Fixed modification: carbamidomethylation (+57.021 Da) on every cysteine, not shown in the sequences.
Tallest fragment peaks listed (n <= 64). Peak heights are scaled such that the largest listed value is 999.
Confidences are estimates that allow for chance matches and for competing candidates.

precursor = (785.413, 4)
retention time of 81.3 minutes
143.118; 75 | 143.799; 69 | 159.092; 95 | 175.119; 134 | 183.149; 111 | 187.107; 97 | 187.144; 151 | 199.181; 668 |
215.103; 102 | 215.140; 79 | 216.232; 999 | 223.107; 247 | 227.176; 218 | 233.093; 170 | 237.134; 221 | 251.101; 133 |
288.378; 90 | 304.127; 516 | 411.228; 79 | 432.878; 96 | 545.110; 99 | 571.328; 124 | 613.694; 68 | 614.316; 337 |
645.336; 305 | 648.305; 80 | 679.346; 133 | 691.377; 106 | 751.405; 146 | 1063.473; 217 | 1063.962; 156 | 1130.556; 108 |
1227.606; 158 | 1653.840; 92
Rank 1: VHLESLGLSRPSPQPLAEPPMSGLPEFPR (90%)
Mods: none
Theoretical neutral mass: 3137.6332 Da
Matched intensity: 24%
Bond coverage: 7 of 28
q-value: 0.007
From protein: Tensin-1 (TNS1, Q9GLM4)
Protein positions: 798-826
Protein's organism: Bos taurus
Order not fixed by the main ion series: V1-H2, L3-Q14, P15-L16, A17-E18, P20-L24, P25-P28
Peak labels:
mz,ion
175.119,y1
237.134,b2
571.328,b16^3
614.316,y11^2
645.336,y5
751.405,b14^2
1130.556,y10
1227.606,y11

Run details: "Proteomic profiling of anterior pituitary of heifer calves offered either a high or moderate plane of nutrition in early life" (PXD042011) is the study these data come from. Sample origin: Bos taurus. Conditions of this sample: material: anterior pituitary; time: 21 weeks of age. The digestion used trypsin. MS2 spectra: HCD, acquired on Q Exactive HF.